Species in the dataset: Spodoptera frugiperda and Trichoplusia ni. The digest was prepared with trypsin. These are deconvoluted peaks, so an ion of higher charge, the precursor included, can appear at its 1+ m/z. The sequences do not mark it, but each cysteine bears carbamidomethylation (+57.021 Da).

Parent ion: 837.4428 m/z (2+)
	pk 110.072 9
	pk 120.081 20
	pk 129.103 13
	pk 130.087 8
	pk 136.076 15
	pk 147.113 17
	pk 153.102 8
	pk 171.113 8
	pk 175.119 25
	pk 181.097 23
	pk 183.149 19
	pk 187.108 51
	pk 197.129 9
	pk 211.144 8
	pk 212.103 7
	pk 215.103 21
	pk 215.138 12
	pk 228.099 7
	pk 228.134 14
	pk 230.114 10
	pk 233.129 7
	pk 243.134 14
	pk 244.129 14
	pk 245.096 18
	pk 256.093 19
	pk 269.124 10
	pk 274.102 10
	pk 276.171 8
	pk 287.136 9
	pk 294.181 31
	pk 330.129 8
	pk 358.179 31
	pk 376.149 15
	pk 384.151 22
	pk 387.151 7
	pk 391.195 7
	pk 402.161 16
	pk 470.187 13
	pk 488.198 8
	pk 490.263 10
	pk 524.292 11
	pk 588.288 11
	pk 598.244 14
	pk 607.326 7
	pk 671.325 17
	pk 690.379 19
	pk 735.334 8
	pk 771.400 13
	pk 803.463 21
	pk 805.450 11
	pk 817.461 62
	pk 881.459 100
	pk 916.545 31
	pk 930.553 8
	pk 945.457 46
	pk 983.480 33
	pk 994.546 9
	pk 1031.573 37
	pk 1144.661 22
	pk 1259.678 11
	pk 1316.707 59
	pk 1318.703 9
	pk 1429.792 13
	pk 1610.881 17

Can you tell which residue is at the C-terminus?
The residue is arginine (R).

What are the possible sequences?
M[Oxidation]PIGDIDLLTVVSER
Probability correct: 99%

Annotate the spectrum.
1316.707 is y12, 1031.573 is y9, 358.179 is b3, 916.545 is y8, 294.181 is b3-CH4SO, 175.119 is y1, 181.097 is b2-CH4SO, 1144.661 is y10, 803.463 is y7, 690.379 is y6, 245.096 is b2, 1429.792 is y13, 1259.678 is y11, 805.450 is precursor-CH4SO++, 490.263 is y4, 287.136 is y2-NH3, 391.195 is y3

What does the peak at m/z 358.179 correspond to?
m/z 358.179 represents b3, namely the first 3 residues (MPI), charge 1+.